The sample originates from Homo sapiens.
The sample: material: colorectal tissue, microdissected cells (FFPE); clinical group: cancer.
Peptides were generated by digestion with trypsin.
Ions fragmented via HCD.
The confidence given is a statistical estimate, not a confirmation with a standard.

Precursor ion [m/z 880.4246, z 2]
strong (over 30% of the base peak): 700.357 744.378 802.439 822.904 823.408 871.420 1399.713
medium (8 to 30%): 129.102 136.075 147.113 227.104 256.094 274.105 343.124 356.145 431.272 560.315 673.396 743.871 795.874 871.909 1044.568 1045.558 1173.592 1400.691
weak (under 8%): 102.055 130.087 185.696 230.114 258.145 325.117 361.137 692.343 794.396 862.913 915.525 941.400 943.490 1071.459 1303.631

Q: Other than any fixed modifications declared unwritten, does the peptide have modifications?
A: Negative.

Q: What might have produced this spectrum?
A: {"DGTSPEEEIEIERQK": 0.99}

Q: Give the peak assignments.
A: 102.055 imm. E; 129.102 y1-H2O+; 130.087 y1-NH3+; 147.113 y1+; 227.104 internal PE; 256.094 b3-H2O+; 258.145 y2-NH3+; 274.105 b3+; 343.124 b4-H2O+; 356.145 internal PEE; 361.137 b4+; 431.272 y3+; 560.315 y4+; 673.396 y5+; 700.357 y11++; 743.871 y12++; 794.396 y13++; 802.439 y6+; 822.904 y14++; 823.408 y14++ isotope; 871.420 precursor-H2O++; 871.909 precursor-NH3++; 915.525 y7+; 1044.568 y8+; 1399.713 y11+

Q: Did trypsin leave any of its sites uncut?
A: The missed-cleavage count is 1, with no cut after R13.

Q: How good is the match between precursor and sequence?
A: The computed m/z is 880.4209; the error is therefore +4.2 ppm.